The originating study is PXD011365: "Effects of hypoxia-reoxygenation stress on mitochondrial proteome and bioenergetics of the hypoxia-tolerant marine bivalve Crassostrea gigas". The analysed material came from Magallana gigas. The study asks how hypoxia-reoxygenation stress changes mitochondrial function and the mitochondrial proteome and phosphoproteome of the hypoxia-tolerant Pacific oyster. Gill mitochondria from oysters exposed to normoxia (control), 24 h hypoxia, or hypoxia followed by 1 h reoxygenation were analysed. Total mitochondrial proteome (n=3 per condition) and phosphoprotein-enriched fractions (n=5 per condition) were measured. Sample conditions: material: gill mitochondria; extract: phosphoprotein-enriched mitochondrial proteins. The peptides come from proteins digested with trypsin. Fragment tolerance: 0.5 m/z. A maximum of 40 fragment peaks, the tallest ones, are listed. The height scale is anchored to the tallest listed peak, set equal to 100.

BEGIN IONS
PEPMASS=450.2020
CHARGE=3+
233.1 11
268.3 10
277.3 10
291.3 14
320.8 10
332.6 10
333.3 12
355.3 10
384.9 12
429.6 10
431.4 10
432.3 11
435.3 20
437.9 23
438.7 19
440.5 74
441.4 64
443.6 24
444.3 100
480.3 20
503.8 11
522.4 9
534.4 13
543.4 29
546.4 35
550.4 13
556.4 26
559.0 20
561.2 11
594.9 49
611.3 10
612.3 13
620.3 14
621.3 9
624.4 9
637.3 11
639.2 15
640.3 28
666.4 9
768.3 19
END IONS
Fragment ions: 333.3 (y3+), 480.3 (y4+), 640.3 (y5+), 320.8 (y5++), 768.3 (y7+), 384.9 (y7++), 546.4 (y9++), 594.9 (y10++), 291.3 (b4++), 355.3 (b6++), 435.3 (b7++)
Best candidate: C[Carbamidomethyl]PWHGAC[Carbamidomethyl]FSVK (confident, 99%)
PTMs: carbamidomethylation on C1 and carbamidomethylation on C7 | Formula: C60H85N17O15S2 | Calculated monoisotopic mass: 1347.5852 Da | Matched intensity: 28% | Backbone bonds with an ion: 6 of 10 | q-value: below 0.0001 | Neutral mass: 1347.584 Da